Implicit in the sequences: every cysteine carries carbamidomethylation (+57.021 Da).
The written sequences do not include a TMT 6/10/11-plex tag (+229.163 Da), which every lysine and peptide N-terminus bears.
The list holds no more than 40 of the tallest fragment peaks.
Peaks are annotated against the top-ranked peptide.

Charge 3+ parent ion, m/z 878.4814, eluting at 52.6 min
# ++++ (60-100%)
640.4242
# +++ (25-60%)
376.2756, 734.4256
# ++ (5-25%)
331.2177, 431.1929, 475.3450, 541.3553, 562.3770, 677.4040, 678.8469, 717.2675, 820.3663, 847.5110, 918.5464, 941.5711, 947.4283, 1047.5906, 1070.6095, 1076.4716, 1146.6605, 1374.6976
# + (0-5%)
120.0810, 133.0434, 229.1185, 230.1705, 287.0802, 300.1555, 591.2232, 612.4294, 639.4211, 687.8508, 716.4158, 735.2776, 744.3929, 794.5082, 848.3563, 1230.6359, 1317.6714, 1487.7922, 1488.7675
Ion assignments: 376.2756: y1 +K; 475.3450: y2 +V; 562.3770: y3 +S; 677.4040: y4 +D; 734.4256: y5 +G; 847.5110: y6 +L; 918.5464: y7 +A; 1047.5906: y8 +E; 1146.6605: y9 +V; 331.2177: b1 +T; 541.3553: b3 +PL; 640.4242: b4 +V; 941.5711: b7 +PGF; 1070.6095: b8 +E; 1230.6359: b9 +C; 1317.6714: b10 +S; 1374.6976: b11 +G; 716.4158: y5-H2O; 612.4294: a4; 229.1185: internal VE; 300.1555: internal VEA; 431.1929: internal PGFE; 591.2232: internal PGFEC; 120.0810: F immonium; 133.0434: C(cam) immonium; 230.1705: cleaved tag
Putative IDs:
1) TPLVPGFECSGIVEALGDSVK, 99%
Mods: only the fixed ones
Elemental formula: C112[13C]8H195N25[15N]2O36S
Precursor error: +1.4 ppm
Intensity explained: 85%
Bonds covered: 17 of 20
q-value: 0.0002
Protein: Vesicle amine transport 1-like (Vat1l, M0R3N4)
Protein positions: 96-116
Precursor neutral mass: 2632.422 Da
Order not shown by the fragments: P2-L3, P5-F7

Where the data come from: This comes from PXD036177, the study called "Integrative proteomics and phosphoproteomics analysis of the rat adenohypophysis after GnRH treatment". The sample was sourced from Rattus norvegicus. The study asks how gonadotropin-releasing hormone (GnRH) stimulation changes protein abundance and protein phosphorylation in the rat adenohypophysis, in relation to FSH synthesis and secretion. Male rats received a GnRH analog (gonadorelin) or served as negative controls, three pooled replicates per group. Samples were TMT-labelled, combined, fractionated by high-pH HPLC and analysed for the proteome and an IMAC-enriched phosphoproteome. Protease: trypsin. Which instrument and fragmentation? Q Exactive HF and HCD.